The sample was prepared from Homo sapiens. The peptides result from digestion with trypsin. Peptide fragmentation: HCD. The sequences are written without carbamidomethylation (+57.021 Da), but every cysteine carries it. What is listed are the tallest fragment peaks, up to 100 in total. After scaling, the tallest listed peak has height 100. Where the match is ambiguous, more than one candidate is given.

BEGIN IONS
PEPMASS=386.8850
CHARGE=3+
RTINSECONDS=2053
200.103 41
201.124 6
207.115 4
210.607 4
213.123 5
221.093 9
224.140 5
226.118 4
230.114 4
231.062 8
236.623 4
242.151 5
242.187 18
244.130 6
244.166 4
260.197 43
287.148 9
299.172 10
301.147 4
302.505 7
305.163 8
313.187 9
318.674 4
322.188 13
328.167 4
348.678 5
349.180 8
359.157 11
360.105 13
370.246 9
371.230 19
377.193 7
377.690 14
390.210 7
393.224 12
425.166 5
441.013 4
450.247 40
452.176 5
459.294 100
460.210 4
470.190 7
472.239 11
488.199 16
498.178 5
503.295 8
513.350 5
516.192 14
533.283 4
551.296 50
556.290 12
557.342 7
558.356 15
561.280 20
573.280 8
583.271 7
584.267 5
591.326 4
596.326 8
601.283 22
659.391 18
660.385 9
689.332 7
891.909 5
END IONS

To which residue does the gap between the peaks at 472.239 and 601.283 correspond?
The spacing comes out at 129.044. That corresponds to glutamate (E), residue mass 129.043.

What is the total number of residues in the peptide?
Its length is 10 residues.

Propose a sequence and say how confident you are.
LKDDEVAQLK
Conf.: 0.99
Alternative assignments: none close

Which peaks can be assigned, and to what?
260.197  y2
459.294  y4
558.356  y5
242.187  b2
472.239  b4
236.623  b4(2+)
601.283  b5
301.147  b5(2+)
370.246  y3-18
371.230  y3-17
583.271  b5-18
584.267  b5-17
377.193  b7-18(2+)
377.690  b7-17(2+)
299.172  int VAQ
313.187  int AQL
359.157  int KDD
360.105  int DDE
488.199  int KDDE

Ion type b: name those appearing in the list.
b2, b4 and b5.

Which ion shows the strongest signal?
The signal at m/z 459.294 corresponds to y4, namely the last 4 residues (AQLK), charge 1+.